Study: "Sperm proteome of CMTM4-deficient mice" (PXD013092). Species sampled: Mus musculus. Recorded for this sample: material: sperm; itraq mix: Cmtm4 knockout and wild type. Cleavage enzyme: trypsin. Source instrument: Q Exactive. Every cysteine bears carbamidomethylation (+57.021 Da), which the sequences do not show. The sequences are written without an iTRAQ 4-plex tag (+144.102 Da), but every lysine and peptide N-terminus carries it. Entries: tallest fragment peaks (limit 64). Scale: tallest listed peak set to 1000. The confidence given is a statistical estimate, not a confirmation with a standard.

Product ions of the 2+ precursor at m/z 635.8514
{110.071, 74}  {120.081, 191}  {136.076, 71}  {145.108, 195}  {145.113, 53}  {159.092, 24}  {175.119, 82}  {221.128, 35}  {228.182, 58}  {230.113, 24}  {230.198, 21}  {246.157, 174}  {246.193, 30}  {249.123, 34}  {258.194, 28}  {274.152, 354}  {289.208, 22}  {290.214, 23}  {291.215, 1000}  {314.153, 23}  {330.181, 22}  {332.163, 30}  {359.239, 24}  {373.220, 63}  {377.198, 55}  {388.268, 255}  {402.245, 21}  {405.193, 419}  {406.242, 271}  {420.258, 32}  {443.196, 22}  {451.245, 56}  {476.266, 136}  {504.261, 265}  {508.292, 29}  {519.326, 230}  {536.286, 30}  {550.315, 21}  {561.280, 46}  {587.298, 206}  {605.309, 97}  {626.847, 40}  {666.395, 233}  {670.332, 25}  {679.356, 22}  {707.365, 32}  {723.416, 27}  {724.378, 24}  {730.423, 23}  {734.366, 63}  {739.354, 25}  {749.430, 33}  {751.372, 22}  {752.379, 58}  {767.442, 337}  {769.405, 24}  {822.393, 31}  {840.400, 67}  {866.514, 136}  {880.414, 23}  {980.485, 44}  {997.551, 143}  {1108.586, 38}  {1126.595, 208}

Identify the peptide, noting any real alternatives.
- EMVTFLDK (99%)

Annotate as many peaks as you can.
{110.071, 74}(none)  {120.081, 191}(F immonium)  {136.076, 71}(none)  {145.108, 195}(intact tag)  {145.113, 53}(none)  {159.092, 24}(none)  {175.119, 82}(none)  {221.128, 35}(int(TF-CO))  {228.182, 58}(none)  {230.113, 24}(none)  {230.198, 21}(none)  {246.157, 174}(a1)  {246.193, 30}(none)  {249.123, 34}(int(TF))  {258.194, 28}(none)  {274.152, 354}(b1)  {289.208, 22}(none)  {290.214, 23}(none)  {291.215, 1000}(y1)  {314.153, 23}(int(MVT-H2O))  {330.181, 22}(none)  {332.163, 30}(int(MVT))  {359.239, 24}(none)  {373.220, 63}(none)  {377.198, 55}(a2)  {388.268, 255}(none)  {402.245, 21}(none)  {405.193, 419}(b2)  {406.242, 271}(y2)  {420.258, 32}(none)  {443.196, 22}(none)  {451.245, 56}(none)  {476.266, 136}(a3)  {504.261, 265}(b3)  {508.292, 29}(none)  {519.326, 230}(y3)  {536.286, 30}(none)  {550.315, 21}(none)  {561.280, 46}(none)  {587.298, 206}(b4-H2O)  {605.309, 97}(b4)  {626.847, 40}(precursor-H2O++)  {666.395, 233}(y4)  {670.332, 25}(none)  {679.356, 22}(none)  {707.365, 32}(none)  {723.416, 27}(none)  {724.378, 24}(a5)  {730.423, 23}(none)  {734.366, 63}(b5-H2O)  {739.354, 25}(none)  {749.430, 33}(y5-H2O)  {751.372, 22}(none)  {752.379, 58}(b5)  {767.442, 337}(y5)  {769.405, 24}(none)  {822.393, 31}(none)  {840.400, 67}(none)  {866.514, 136}(y6)  {880.414, 23}(none)  {980.485, 44}(b7)  {997.551, 143}(y7)  {1108.586, 38}(none)  {1126.595, 208}(none)

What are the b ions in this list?
b1, b2, b3, b4, b5 and b7.

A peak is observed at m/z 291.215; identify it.
What appears at m/z 291.215 is y1, namely the last residue (K), charge 1+.